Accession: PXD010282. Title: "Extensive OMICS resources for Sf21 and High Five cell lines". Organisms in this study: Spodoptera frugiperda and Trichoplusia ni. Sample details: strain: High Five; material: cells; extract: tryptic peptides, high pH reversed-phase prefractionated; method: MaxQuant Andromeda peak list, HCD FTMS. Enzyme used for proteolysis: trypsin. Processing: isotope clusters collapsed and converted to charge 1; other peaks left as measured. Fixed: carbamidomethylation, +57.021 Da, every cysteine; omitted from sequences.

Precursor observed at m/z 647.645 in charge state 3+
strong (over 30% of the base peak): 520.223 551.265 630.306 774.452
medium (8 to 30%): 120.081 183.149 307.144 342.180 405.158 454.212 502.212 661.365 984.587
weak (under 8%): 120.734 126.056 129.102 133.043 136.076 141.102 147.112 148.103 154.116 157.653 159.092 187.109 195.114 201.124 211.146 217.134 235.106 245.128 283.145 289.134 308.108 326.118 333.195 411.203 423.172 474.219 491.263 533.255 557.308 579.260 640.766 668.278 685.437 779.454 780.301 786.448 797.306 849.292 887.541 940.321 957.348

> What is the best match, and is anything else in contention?
FYNDQECPILGIGTWK (prob. 99%)

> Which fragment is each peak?
147.112 (y(1) +K) | 333.195 (y(2) +W) | 491.263 (y(4) +GT) | 661.365 (y(6) +GI) | 774.452 (y(7) +L) | 887.541 (y(8) +I) | 984.587 (y(9) +P) | 668.278 (b(5)) | 797.306 (b(6) +E) | 957.348 (b(7) +C) | 129.102 (y(1)-H2O) | 940.321 (b(7)-NH3) | 283.145 (a(2)) | 120.081 (imm. F) | 133.043 (imm. C(cam)) | 136.076 (imm. Y) | 159.092 (imm. W)